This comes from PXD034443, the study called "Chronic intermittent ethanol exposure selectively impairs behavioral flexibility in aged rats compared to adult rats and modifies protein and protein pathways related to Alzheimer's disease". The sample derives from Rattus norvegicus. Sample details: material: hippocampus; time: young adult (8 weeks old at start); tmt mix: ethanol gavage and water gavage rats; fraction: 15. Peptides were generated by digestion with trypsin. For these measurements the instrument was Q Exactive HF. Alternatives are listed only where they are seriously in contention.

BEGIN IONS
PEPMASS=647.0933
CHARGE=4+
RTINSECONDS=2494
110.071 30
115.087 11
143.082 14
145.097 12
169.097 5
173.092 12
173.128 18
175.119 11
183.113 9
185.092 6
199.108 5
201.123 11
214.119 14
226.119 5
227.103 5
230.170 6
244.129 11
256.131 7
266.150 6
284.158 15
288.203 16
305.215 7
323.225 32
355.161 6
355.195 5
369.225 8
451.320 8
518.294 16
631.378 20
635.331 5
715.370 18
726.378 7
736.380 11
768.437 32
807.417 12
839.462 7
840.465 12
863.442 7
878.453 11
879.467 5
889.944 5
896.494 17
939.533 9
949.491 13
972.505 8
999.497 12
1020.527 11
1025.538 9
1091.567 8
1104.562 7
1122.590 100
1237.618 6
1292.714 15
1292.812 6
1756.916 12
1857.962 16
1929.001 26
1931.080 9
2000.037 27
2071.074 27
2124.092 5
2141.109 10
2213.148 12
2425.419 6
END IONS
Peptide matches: {"[+304.2071]-VTTAAAAAATSQDPEQHLTELR": "90%"}
PTMs: a TMTpro tag on the N-terminus
Calculated mass: 2584.3417 Da
Precursor error: +0.9 ppm
Matched intensity: 37%
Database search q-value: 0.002
Measured neutral mass: 2584.344 Da
Identified fragments: 175.119 = y1, 288.203 = y2, 518.294 = y4, 631.378 = y5, 768.437 = y6, 896.494 = y7, 1025.538 = y8, 1122.590 = y9, 1237.618 = y10, 879.467 = y7-NH3, 214.119 = int. AAA, 226.119 = int. TAA-H2O, 244.129 = int. TAA, 355.161 = int. PEQ, 110.071 = imm(H), 305.215 = tag ion